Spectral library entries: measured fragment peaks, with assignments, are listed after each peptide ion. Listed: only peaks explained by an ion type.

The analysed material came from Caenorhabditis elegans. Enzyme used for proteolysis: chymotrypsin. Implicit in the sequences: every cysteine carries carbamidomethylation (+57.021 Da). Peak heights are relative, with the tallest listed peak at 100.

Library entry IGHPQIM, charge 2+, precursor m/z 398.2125
peak 86.096 69 immonium L/I
peak 101.071 5 immonium Q
peak 104.053 26 immonium M
peak 110.071 40 immonium H
peak 143.118 4 a2
peak 150.058 44 y1
peak 195.088 12 internal GH
peak 198.124 11 internal PQ-CO
peak 226.119 59 internal PQ
peak 235.119 12 internal HP
peak 263.143 6 y2
peak 267.145 6 b5 2+
peak 280.177 5 a3
peak 290.162 9 b3-H2O
peak 308.172 100 b3
peak 339.203 14 internal PQI
peak 363.178 11 internal HPQ
peak 405.225 11 b4
peak 420.199 8 internal GHPQ
peak 488.260 8 y4
peak 505.289 36 a5
peak 533.284 45 b5
Certainty: 0.90

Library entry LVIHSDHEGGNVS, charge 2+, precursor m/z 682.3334
peak 185.165 98 a2
peak 205.119 8 y2
peak 213.160 89 b2
peak 229.093 8 internal GGN
peak 244.093 10 internal EGG
peak 322.115 7 internal HSD-H2O
peak 340.126 24 internal HSD
peak 381.152 8 internal HEGG
peak 435.308 9 a4
peak 463.303 15 b4
peak 469.168 16 internal SDHE
peak 477.185 14 internal HSDH
peak 523.258 34 b10 2+
peak 665.362 13 b6
peak 699.307 11 y7
peak 774.426 21 a7
peak 796.323 16 y8-H2O
peak 802.421 29 b7
peak 901.365 16 y9
peak 903.469 7 a8
peak 931.465 26 b8
peak 1038.422 26 y10
peak 1045.505 9 b10
peak 1131.554 28 a11
peak 1141.540 10 b11-H2O
peak 1151.505 11 y11
peak 1159.550 100 b11
Certainty: 0.99

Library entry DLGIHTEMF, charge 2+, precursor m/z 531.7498
peak 104.053 11 immonium M
peak 110.071 26 immonium H
peak 120.081 69 immonium F
peak 166.086 61 y1
peak 201.123 100 a2
peak 229.118 16 b2
peak 286.139 10 b3
peak 297.127 9 y2
peak 308.172 18 internal GIH
peak 350.146 10 internal HTE-H2O
peak 368.158 9 internal HTE
peak 536.284 12 b5
peak 619.321 15 b6-H2O
peak 637.332 8 b6
peak 738.381 7 a7
peak 748.364 19 b7-H2O
peak 766.376 23 b7
Certainty: 0.99

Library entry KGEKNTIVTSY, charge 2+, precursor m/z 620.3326
peak 136.076 41 immonium Y
peak 182.081 97 y1
peak 186.124 13 b2
peak 251.103 21 y2-H2O
peak 269.113 100 y2
peak 298.139 12 b3-NH3
peak 329.183 12 internal NTI
peak 370.161 18 y3
peak 377.215 20 b7-H2O 2+
peak 443.261 24 b4
peak 658.349 21 b6
peak 743.442 31 a7
peak 753.428 18 b7-H2O
peak 771.436 44 b7
peak 842.507 13 a8
peak 852.496 17 b8-H2O
peak 870.506 70 b8
peak 971.552 25 b9
Certainty: 0.99